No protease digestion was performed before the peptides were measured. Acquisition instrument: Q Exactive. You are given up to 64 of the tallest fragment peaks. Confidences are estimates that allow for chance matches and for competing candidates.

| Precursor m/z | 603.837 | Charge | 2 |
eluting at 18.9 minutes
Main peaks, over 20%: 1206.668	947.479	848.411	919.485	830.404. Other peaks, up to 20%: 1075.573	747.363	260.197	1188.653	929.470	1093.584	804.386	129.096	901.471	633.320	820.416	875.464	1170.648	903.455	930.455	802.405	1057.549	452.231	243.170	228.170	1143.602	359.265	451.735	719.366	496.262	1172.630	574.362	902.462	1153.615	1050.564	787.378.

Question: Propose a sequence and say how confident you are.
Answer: RPNQHNTVKL, very high

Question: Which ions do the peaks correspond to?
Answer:
228.170,int. VK
243.170,y2-17
260.197,y2
359.265,y3
496.262,b4
633.320,b5
719.366,a6
747.363,b6
820.416,a7
830.404,b7-18
848.411,b7
919.485,a8
929.470,b8-18
930.455,b8-17
947.479,b8
1050.564,y9
1075.573,b9
1206.668,precursor